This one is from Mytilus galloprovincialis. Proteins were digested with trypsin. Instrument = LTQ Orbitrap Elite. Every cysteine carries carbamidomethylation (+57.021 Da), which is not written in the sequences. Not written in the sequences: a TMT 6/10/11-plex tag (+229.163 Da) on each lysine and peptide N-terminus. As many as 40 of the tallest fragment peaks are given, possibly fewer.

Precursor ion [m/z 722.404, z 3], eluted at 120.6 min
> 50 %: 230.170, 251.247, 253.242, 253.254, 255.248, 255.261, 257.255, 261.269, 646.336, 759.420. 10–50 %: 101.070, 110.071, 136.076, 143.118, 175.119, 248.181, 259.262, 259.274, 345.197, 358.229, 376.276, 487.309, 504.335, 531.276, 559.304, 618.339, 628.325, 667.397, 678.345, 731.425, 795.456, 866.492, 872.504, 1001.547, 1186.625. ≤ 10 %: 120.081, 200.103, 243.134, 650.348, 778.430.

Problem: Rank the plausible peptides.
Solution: QSNSILEQGIAQYQK 99%

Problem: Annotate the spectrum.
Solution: 101.070: imm. Q; 136.076: imm. Y; 230.170: intact tag; 358.229: b1; 376.276: y1; 487.309: y2-NH3; 504.335: y2; 559.304: b3; 618.339: a4; 628.325: b4-H2O; 646.336: b4; 667.397: y3; 731.425: a5; 759.420: b5; 778.430: y4-NH3; 795.456: y4; 866.492: y5; 872.504: b6; 1001.547: b7; 1186.625: b9